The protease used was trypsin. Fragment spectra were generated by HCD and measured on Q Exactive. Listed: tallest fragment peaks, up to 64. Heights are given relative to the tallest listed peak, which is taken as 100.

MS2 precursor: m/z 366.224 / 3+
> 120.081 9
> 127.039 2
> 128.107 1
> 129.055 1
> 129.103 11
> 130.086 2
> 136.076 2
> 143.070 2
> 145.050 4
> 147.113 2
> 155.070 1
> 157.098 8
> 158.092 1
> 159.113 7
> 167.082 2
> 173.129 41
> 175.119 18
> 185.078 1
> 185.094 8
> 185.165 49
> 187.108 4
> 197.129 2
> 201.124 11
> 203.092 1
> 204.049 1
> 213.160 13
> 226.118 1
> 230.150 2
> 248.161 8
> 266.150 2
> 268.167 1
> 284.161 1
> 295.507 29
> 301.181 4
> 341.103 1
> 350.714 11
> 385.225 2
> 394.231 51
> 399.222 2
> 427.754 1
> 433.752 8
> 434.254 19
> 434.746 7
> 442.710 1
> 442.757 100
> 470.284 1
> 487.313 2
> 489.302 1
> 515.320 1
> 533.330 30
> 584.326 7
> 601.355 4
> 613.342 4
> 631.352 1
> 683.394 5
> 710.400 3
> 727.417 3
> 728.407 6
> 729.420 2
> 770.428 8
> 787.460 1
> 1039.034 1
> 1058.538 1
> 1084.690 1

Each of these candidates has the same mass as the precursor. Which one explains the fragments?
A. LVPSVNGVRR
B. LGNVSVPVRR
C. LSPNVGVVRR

A: LVPSVNGVRR.

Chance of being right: 0.99
Peak identities: {"y1": 175.119, "y4": 487.313, "y5": 601.355, "y5 2+": 301.181, "y6 2+": 350.714, "y7": 787.460, "y7 2+": 394.231, "y8 2+": 442.757, "y8 3+": 295.507, "b2": 213.160, "y1-NH3": 158.092, "y4-NH3": 470.284, "y5-NH3": 584.326, "y6-NH3": 683.394, "y7-NH3": 770.428, "y7-H2O 2+": 385.225, "y8-H2O 2+": 433.752, "a2": 185.165, "internal-GV-CO": 129.103, "internal-GV": 157.098, "internal-SV-CO": 159.113, "internal-PS-H2O": 167.082, "internal-PS": 185.094, "internal-SV": 187.108, "internal-VP": 197.129, "internal-VPS-H2O": 266.150, "internal-VPS": 284.161}